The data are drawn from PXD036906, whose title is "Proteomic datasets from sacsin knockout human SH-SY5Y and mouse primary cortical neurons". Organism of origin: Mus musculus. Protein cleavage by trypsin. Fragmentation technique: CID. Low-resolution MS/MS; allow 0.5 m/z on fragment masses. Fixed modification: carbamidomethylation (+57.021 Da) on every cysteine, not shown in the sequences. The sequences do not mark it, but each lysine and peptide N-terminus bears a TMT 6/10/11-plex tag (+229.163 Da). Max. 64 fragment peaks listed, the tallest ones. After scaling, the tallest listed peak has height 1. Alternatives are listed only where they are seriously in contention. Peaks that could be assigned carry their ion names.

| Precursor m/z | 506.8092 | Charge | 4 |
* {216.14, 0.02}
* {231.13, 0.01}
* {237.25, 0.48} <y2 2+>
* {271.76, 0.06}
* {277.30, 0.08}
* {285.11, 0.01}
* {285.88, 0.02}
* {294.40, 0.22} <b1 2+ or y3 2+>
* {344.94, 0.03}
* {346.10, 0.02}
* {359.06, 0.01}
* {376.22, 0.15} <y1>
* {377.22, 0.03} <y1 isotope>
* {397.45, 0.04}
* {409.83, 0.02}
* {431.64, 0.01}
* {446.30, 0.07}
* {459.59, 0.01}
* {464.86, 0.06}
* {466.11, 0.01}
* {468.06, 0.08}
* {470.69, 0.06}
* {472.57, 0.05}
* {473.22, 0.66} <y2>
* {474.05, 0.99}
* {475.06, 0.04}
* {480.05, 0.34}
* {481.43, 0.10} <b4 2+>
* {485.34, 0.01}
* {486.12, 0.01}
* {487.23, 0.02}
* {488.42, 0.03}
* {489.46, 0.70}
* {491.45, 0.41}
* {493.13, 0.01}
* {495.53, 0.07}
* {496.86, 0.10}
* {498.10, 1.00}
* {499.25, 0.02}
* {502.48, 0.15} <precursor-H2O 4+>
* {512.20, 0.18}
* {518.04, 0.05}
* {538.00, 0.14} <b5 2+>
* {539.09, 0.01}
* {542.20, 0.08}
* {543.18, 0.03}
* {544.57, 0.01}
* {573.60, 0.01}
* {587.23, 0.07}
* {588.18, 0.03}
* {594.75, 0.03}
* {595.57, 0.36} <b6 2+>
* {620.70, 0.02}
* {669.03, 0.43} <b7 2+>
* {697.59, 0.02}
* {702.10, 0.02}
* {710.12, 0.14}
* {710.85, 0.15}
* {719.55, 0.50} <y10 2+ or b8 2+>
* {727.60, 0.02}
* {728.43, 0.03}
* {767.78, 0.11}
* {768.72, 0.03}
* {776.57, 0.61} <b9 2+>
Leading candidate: KFQVLDFTNPK (confidence 0.99)
Modified residues: only the fixed ones
Monoisotopic mass: 2023.2075 Da
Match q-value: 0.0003
Precursor neutral mass: 2023.208 Da
Stretches of unproven order: K1-V4, T8-N9